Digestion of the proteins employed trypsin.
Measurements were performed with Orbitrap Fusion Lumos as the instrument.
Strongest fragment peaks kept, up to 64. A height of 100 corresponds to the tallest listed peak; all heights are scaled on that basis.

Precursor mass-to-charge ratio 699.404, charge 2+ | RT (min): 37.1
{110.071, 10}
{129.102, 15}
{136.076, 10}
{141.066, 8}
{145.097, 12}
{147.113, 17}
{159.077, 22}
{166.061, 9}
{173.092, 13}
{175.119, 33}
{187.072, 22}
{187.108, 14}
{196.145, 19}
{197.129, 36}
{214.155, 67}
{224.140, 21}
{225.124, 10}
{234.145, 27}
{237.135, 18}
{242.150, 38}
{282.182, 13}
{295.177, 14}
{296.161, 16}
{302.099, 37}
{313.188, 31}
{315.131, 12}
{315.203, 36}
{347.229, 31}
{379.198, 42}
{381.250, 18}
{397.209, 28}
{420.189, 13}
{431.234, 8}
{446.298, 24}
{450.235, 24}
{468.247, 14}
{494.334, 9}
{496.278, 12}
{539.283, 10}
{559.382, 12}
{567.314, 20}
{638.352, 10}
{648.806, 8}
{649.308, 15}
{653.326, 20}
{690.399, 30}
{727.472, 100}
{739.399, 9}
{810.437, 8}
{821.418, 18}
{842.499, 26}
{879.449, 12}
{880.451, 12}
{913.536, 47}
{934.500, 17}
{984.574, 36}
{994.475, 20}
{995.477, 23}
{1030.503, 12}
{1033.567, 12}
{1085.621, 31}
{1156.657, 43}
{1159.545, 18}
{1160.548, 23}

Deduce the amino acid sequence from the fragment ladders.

With a charge of 2+, the precursor at m/z 699.404 amounts to 1396.793 Da as a neutral molecule.

The y series goes from the C-terminus, and its starting value is water plus a proton (19.018):
y1 147.113: +128.095 = K
y2 234.145: +87.032 = S
y3 347.229: +113.084 = L/I
y4 446.298: +99.069 = V
y5 559.382: +113.084 = L/I
y7 727.472: +168.090 = a gap (could be A + P, in either order)
y8 842.499: +115.027 = D
y9 913.536: +71.037 = A
y10 984.574: +71.038 = A
y11 1085.621: +101.047 = T
y12 1156.657: +71.036 = A
Final y -> MH+: 241.14 = a gap (could be L/I + Q, in either order)

Here is the b series, read from the N-terminus and starting from a proton (1.007):
b2 242.150: +241.143 = a gap (could be L/I + Q, in either order)
b3 313.188: +71.038 = A

So far the sequence reads <gap 241.143>ATAAD<gap 168.090>LVLSK, with masses in place of the unread parts. L = Leu or Ile.

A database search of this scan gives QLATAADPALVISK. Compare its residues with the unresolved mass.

241.143 Da is QL, whose residues add up to 241.143.
168.090 Da is PA, whose residues add up to 168.090.
The whole peptide comes to 1396.793 Da, against 1396.793 measured.

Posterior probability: 0.99
What each peak is:
| m/z | ion |
|---|---|
| 129.102 | y1-18 |
| 145.097 | int(AT-28) |
| 147.113 | y1 |
| 159.077 | int(AD-28) |
| 173.092 | int(AT) |
| 187.072 | int(AD) |
| 214.155 | a2 |
| 224.140 | b2-18 |
| 225.124 | b2-17 |
| 234.145 | y2 |
| 242.150 | b2 |
| 282.182 | int(PAL) |
| 295.177 | b3-18 |
| 296.161 | b3-17 |
| 313.188 | b3 |
| 347.229 | y3 |
| 381.250 | int(PALV) |
| 397.209 | b4-17 |
| 446.298 | y4 |
| 468.247 | b5-17 |
| 494.334 | int(PALVI) |
| 539.283 | b6-17 |
| 559.382 | y5 |
| 653.326 | b7-18 |
| 690.399 | p-18^2 |
| 727.472 | y7 |
| 821.418 | b9-18 |
| 842.499 | y8 |
| 913.536 | y9 |
| 934.500 | b10-18 |
| 984.574 | y10 |
| 1033.567 | b11-18 |
| 1085.621 | y11 |
| 1156.657 | y12 |